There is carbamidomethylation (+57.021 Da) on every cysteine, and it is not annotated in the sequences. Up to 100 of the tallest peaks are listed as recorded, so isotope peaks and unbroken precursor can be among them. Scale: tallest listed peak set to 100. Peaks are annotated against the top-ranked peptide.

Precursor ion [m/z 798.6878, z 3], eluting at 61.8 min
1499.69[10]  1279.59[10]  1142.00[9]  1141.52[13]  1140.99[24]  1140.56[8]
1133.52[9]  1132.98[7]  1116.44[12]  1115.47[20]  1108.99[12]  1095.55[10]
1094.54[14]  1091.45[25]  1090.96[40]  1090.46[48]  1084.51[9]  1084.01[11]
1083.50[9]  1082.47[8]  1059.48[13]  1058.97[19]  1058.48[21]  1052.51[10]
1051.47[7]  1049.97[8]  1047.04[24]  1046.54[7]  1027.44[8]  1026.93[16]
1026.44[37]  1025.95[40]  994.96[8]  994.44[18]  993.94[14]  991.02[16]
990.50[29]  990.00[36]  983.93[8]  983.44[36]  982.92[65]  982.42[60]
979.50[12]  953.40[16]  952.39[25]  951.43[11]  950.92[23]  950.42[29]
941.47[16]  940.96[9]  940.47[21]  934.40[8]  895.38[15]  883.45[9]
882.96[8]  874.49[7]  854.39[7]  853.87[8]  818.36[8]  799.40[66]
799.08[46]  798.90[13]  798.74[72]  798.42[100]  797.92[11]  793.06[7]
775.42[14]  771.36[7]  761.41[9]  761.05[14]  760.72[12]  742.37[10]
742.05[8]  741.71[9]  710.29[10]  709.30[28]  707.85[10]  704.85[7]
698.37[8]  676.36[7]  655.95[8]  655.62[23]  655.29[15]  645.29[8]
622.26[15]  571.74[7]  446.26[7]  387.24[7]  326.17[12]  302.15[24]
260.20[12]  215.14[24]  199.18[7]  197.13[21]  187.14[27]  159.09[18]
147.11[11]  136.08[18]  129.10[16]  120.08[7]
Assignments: -
Candidate peptides: no peptide assigned
Observed mass: 2393.042 Da

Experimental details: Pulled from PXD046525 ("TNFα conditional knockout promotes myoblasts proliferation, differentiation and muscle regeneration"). Species: Mus musculus. Sample details: material: primary myoblasts; genotype: floxed control (Tnf flox); time: 2 days differentiation; extract: cytoplasmic protein fraction. Proteins were proteolysed with trypsin. Data were collected with HCD fragmentation on Orbitrap Exploris 480.